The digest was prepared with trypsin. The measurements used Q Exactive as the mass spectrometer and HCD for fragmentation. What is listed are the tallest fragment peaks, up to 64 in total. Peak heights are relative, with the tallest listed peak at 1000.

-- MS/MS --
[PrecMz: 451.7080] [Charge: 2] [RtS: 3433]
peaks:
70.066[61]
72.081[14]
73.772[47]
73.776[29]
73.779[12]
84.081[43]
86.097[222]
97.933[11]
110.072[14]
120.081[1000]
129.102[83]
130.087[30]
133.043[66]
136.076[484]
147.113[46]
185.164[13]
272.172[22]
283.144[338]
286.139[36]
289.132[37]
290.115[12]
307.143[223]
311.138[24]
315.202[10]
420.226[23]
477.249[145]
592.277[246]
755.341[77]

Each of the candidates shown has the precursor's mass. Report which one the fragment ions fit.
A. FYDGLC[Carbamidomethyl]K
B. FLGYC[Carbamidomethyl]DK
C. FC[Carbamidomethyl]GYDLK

Candidate A, FYDGLC[Carbamidomethyl]K.

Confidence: 99%
What each peak is: 120.08 imm. F | 136.08 imm. Y | 283.14 a2 | 592.28 y5 | 307.14 y2 | 86.10 imm. L/I | 477.25 y4 | 129.10 y1-H2O | 755.34 y6 | 133.04 imm. C(cam) | 147.11 y1 | 84.08 imm. K-NH3 | 289.13 y2-H2O | 286.14 internal DGL | 130.09 y1-NH3 | 311.14 b2 | 420.23 y3 | 290.12 y2-NH3